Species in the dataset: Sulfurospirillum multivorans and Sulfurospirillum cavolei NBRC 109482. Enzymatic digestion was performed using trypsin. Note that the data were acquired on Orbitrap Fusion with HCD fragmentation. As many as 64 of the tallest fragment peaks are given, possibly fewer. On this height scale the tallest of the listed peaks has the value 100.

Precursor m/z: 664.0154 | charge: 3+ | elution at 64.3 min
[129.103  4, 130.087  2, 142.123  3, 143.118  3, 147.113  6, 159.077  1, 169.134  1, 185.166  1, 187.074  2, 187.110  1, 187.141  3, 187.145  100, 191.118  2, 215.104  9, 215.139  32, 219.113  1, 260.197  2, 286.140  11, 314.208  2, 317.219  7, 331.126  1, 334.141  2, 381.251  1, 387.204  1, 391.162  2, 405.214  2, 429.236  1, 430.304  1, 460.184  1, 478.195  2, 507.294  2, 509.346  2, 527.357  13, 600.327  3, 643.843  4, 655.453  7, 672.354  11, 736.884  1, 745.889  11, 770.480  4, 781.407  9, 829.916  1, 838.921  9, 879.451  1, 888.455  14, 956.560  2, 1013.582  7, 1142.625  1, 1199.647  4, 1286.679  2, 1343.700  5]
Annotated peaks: 147.113: y1 +K; 260.197: y2 +L; 317.219: y3 +G; 430.304: y4 +I; 527.357: y5 +P; 655.453: y6 +K; 770.480: y7 +D; 956.560: y8 +W; 1013.582: y9 +G; 507.294: y9²⁺; 1142.625: y10 +E; 1199.647: y11 +G; 600.327: y11²⁺; 1286.679: y12 +S; 643.843: y12²⁺; 1343.700: y13 +G; 672.354: y13²⁺; 745.889: y14²⁺ +F; 781.407: y15²⁺ +A; 838.921: y16²⁺ +D; 888.455: y17²⁺ +V; 215.139: b2 +TI; 314.208: b3 +V; 429.236: b4 +D; 129.103: y1-H2O; 130.087: y1-NH3; 736.884: y14-H2O²⁺; 829.916: y16-H2O²⁺; 879.451: y17-H2O²⁺; 187.145: a2; 159.077: internal DA-CO; 187.074: internal DA; 187.110: internal VD-CO; 191.118: internal AF-CO; 215.104: internal VD; 219.113: internal AF; 286.140: internal VDA; 331.126: internal GSGE; 334.141: internal DAF; 381.251: internal PIGL; 391.162: internal DAFG
Best hit: TIVDAFGSGEGWDKPIGLK, probability 99%
Modifications: none
Explained intensity: 94%
Protein: Periplasmic component of nickel/cobalt ECF transporter, NikK (SMUL_1631, A0AA86AMC1)
Measured neutral mass: 1989.024 Da
Residues the ladder does not order: T1-I2